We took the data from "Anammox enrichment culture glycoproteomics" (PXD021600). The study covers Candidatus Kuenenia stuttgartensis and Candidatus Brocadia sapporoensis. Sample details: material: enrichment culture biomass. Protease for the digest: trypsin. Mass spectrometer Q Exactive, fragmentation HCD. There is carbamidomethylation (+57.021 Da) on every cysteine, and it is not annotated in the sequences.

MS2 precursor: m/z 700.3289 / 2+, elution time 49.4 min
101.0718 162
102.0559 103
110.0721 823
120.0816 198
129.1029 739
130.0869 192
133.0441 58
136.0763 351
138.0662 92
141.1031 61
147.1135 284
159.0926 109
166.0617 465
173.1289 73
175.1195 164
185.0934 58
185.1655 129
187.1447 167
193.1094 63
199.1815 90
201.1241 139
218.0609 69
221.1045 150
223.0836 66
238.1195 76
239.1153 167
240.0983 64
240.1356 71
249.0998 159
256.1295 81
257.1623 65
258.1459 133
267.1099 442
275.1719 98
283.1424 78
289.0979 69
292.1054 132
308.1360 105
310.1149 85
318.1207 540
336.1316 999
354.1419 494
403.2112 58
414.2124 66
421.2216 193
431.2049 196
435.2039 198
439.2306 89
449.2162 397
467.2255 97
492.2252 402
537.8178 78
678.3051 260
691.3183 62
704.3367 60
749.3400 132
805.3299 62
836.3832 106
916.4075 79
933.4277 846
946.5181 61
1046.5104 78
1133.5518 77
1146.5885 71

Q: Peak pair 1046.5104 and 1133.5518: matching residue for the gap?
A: The match is serine (S): gap 87.0414, residue mass 87.0320.

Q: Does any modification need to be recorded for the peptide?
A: Yes. What should be reported: formylation on the N-terminus.

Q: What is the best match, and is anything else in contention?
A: (fo)-HTSLPSAWGCQK (0.90)

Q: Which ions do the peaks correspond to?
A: {"immonium Q": 101.07, "immonium H": 110.07, "y1-H2O": 129.10, "y1-NH3": 130.09, "immonium C(cam)": 133.04, "a1": 138.07, "y1": 147.11, "immonium W": 159.09, "b1": 166.06, "int(SL-CO)": 173.13, "int(PS)": 185.09, "int(SL)": 201.12, "int(GC)": 218.06, "int(PSA-H2O)": 238.12, "a2": 239.12, "b2-H2O": 249.10, "int(PSA)": 256.13, "y2-H2O": 257.16, "y2-NH3": 258.15, "b2": 267.11, "y2": 275.17, "int(CQ)": 289.10, "b3-H2O": 336.13, "b3": 354.14, "y3": 435.20, "a4": 439.23, "b4-H2O": 449.22, "b4": 467.23, "y4": 492.23, "y5": 678.31, "precursor-H2O 2+": 691.32, "b7-H2O": 704.34, "y6": 749.34, "y8-NH3": 916.41, "y8": 933.43, "y9": 1046.51, "y10": 1133.55}

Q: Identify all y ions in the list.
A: y1, y2, y3, y4, y5, y6, y8, y9 and y10.